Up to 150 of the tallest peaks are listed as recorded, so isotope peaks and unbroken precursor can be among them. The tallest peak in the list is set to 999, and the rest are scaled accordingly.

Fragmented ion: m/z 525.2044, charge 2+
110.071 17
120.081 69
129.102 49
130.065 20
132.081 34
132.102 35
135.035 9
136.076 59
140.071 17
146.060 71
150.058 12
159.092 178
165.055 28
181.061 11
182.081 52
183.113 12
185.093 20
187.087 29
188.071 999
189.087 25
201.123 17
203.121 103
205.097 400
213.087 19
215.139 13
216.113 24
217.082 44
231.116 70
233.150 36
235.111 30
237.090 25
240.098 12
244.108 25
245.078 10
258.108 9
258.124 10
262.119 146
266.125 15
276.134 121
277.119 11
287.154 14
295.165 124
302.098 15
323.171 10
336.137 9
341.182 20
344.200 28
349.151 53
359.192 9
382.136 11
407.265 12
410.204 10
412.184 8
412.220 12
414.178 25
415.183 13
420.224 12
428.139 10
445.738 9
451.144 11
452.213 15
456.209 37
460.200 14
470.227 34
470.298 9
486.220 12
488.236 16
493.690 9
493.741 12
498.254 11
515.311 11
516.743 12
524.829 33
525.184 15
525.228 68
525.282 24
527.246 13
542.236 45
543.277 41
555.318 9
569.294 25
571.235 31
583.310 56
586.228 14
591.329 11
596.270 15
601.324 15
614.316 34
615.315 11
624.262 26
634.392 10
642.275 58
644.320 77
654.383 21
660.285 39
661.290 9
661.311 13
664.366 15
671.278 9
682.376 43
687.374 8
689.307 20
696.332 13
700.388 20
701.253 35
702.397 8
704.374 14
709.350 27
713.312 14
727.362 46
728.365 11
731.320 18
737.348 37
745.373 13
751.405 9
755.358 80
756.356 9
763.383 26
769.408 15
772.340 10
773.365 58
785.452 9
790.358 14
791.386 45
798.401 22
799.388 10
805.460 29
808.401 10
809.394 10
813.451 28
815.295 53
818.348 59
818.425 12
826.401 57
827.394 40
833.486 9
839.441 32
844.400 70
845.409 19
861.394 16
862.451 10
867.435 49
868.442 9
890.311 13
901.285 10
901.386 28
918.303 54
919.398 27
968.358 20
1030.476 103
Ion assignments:
immonium H 110.071
immonium F 120.081
y1 132.102
a2 217.082
y2 235.111
b2 245.078
y3 349.151
b3 382.136
b8-17^2 451.144
b5 586.228
b6 701.253
b7 815.295
a8 890.311
b8-17 901.285
b8 918.303
Match: DEHGFDNCL (0.60)
Further peaks fit a co-eluting peptide: FEHQFETL, 2+, precursor 525.75. Ions: y2 233.150, b2 277.119, b3 414.178, b4 542.236, b5 689.307, b6 818.348, b7 919.398

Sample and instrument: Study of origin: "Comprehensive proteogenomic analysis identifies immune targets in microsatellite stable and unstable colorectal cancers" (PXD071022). This one is from Homo sapiens. Sample conditions: material: primary tumor tissue (large intestine); clinical group: colorectal adenocarcinoma; extract: HLA class I peptides (W6/32 immunoprecipitation). Protease: none. Recorded on Orbitrap Ascend.